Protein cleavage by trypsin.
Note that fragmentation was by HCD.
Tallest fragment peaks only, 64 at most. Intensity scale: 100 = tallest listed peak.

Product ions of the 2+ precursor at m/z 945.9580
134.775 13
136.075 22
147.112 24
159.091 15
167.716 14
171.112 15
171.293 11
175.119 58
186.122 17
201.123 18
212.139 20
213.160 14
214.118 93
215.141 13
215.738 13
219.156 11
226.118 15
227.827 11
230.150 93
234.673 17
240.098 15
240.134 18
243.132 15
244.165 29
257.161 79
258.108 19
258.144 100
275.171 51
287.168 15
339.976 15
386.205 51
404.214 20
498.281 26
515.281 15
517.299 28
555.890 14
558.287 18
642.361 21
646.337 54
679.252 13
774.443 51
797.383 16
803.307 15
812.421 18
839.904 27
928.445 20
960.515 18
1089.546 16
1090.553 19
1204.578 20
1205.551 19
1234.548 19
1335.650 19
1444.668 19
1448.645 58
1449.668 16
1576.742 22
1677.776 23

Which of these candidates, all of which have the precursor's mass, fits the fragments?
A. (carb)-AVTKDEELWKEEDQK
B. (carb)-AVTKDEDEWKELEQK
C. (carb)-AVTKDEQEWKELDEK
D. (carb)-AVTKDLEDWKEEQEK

Choose B, (carb)-AVTKDEDEWKELEQK. Matched ions (b and y): 8 for A, 14 for B, 7 for C and 7 for D.

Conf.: confident
Assigned peaks:
| m/z | ion |
|---|---|
| 258.14 | y2-NH3 |
| 214.12 | b2 |
| 230.15 | int. TK |
| 257.16 | y2-H2O |
| 1448.65 | y11 |
| 646.34 | y5 |
| 386.21 | y3-H2O |
| 774.44 | y6 |
| 275.17 | y2 |
| 517.30 | y4 |
| 147.11 | y1 |
| 1677.78 | y13 |
| 1576.74 | y12 |
| 404.21 | y3 |
| 212.14 | int. TK-H2O |
| 1204.58 | y9 |
| 258.11 | int. EQ |
| 1090.55 | y8 iso1 |
| 558.29 | b5 |
| 960.52 | y7 |
| 201.12 | int. VT |
| 186.12 | a2 |
| 1089.55 | y8 |
| 159.09 | imm. W |
| 243.13 | int. EL |
| 287.17 | a3 |
| 240.10 | int. EQ-H2O |